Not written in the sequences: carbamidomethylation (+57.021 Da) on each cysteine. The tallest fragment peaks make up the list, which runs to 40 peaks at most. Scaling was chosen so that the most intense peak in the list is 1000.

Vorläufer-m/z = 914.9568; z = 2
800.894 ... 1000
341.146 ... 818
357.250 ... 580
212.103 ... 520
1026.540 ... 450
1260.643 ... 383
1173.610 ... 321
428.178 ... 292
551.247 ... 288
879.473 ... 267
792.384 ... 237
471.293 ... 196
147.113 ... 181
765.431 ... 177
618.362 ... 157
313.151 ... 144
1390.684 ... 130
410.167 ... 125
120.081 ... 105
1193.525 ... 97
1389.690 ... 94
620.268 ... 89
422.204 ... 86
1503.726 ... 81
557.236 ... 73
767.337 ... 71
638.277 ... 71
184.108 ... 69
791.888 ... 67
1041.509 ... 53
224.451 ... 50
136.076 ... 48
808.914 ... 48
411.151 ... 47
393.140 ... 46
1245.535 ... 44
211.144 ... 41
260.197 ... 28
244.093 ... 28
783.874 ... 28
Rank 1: QVPNESFFNFFNPLK via the M+1 peak (prob. 0.90)
Molecular formula: C88H122N20O23; Explained intensity: 89%; Bond coverage: 13 of 14; Protein: Nucleosome assembly protein 1-like 4 (NAP1L4, Q99733); Location: 283-297; Organism: Homo sapiens
What each peak is: y1 (147.113) | y2 (260.197) | y3 (357.250) | y4 (471.293) | y5 (618.362) | y6 (765.431) | y7 (879.473) | y8 (1026.540) | y9 (1173.610) | y10 (1260.643) | y11 (1389.690) | y12 (1503.726) | y13^2+ (800.894) | y13-H2O^2+ (791.888) | y13-NH3^2+ (792.384) | b4-NH3 (422.204) | b5-NH3 (551.247) | b6-NH3 (638.277) | b10-NH3 (1193.525) | internal PN-CO (184.108) | internal PL (211.144) | internal PN (212.103) | internal NE (244.093) | internal PNE (341.146) | internal PNES (428.178) | imm. F (120.081) | y11 isotope (1390.684)

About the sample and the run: The sample under study is from Homo sapiens. Experimental condition: material: cells; strain: 143B.TK- and its rho0 derivative (mixed); method: SILAC labelling, Q Exactive; silac mix: rho0 cells versus parental 143B.TK- cells. The digest was prepared with trypsin. Fragmentation by HCD.